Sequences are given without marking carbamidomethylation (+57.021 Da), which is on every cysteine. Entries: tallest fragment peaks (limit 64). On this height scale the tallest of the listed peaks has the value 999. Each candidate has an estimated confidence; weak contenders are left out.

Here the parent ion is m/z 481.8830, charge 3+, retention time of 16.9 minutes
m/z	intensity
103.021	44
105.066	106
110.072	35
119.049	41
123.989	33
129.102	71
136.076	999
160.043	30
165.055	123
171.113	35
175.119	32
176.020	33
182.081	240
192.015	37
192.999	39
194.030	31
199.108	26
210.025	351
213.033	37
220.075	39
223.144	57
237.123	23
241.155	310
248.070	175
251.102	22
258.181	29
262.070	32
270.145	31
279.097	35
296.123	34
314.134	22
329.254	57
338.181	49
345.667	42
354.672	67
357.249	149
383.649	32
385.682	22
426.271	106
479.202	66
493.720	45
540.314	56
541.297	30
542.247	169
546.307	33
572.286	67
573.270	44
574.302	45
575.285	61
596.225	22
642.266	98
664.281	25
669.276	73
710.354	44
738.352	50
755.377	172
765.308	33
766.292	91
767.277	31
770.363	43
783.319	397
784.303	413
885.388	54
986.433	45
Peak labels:
175.119: y1 +R
479.202: y4 +SCG
642.266: y5 +Y
770.363: y6 +K
385.682: y6^2
885.388: y7 +D
986.433: y8 +T
493.720: y8^2
542.247: y9^2 +P
248.070: b2 +SC
220.075: a2
296.123: int. PTD-18
314.134: int. PTD
136.076: Imm-Y
Peptide: SCIPTDKYSCGR
Match confidence: near certain
Mods: only the fixed ones | Elemental formula: C58H94N18O21S2 | Calculated mass: 1442.6282 Da | Error: -0.7 ppm | Matched intensity: 31% | Bonds covered: 8 of 11 | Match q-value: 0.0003

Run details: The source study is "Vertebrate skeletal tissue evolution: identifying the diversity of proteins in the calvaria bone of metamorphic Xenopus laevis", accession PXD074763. Taxonomy: Xenopus laevis. Recorded for this sample: material: calvaria bone (frontoparietal); time: stage NF60 (metamorphic tadpole). The protein sample was treated with trypsin for digestion. The measurements used Q Exactive HF-X as the mass spectrometer and HCD for fragmentation.